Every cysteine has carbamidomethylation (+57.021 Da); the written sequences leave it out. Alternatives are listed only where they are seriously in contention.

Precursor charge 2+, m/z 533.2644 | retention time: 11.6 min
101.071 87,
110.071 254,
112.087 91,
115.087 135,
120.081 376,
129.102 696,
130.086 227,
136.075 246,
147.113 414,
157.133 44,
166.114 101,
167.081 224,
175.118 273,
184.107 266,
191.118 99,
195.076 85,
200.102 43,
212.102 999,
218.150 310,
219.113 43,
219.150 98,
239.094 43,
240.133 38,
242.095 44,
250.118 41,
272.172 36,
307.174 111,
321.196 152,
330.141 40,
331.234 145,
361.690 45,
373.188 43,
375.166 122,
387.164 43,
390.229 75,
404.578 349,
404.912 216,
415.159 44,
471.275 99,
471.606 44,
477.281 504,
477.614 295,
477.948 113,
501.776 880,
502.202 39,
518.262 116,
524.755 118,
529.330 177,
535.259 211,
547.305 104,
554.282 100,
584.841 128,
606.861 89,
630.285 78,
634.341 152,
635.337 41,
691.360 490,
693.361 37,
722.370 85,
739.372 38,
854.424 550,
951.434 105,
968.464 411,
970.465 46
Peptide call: PNYGSSELAK (near certain, 99%)
Modifications: none
Chemical formula: C46H72N12O17
Monoisotopic mass: 1064.5138 Da
Precursor mass error: +0.4 ppm
Share of listed intensity explained: 47%
Bond coverage: 8 of 9
Protein: Arylacetamide deacetylase (AADAC, P22760)
Precursor neutral mass: 1064.514 Da
Residues whose order the peaks leave open: S6-E7
Labelled peaks: 147.113 y1 +K; 218.150 y2 +A; 331.234 y3 +L; 547.305 y5 +SE; 634.341 y6 +S; 691.360 y7 +G; 854.424 y8 +Y; 968.464 y9 +N; 212.102 b2 +PN; 375.166 b3 +Y; 129.102 y1-H2O; 130.086 y1-NH3; 951.434 y9-NH3; 195.076 b2-NH3; 415.159 b4-NH3; 184.107 a2; 524.755 parent-NH3(2+); 136.075 imm(Y)

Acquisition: Species: Homo sapiens. Frag. method: HCD.